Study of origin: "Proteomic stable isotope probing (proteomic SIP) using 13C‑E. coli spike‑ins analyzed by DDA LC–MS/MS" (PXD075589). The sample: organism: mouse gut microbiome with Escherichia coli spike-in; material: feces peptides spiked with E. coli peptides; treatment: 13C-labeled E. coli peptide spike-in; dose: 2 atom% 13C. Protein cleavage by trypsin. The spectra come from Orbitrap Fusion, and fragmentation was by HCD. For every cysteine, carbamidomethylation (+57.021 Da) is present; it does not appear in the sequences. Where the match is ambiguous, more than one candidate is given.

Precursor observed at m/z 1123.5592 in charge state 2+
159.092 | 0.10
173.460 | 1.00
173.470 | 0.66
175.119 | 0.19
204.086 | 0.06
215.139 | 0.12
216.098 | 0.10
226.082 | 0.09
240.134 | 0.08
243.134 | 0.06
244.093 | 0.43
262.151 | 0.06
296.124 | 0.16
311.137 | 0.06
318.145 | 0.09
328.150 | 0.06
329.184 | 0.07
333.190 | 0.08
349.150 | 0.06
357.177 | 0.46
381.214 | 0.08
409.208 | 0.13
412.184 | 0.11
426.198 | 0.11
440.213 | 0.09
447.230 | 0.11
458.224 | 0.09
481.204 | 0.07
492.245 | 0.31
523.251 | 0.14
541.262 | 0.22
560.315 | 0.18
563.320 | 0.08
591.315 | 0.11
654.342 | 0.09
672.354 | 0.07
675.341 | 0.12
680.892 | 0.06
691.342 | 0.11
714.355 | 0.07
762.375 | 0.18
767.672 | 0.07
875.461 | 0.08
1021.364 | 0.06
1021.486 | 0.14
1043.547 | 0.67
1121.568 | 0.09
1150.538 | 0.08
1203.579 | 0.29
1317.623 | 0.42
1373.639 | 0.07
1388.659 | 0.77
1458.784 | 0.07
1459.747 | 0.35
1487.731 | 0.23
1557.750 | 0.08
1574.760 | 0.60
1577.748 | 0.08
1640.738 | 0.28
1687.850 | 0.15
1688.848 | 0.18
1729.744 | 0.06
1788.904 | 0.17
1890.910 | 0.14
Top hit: NELTTLSVANCPALSDLNASR (confidence 99%)
Error: +1.3 ppm; Explained intensity: 55%; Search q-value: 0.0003
Ion assignments: y1 = 175.12 | int(LT) = 215.14 | a2 = 216.10 | b2-H2O = 226.08 | int(EL) = 243.13 | b2 = 244.09 | y2 = 262.15 | a3 = 329.18 | y3 = 333.19 | b3 = 357.18 | b4-H2O = 440.21 | y4 = 447.23 | b4 = 458.22 | b5-H2O = 541.26 | y5 = 560.32 | b6-H2O = 654.34 | b6 = 672.35 | y6 = 675.34 | y7 = 762.38 | y8 = 875.46 | b10 = 1043.55 | b11 = 1203.58 | y12 = 1317.62 | y13 = 1388.66 | y14 = 1487.73 | y15-NH3 = 1557.75 | y15 = 1574.76 | y16 = 1687.85 | y16 iso1 = 1688.85 | y17 = 1788.90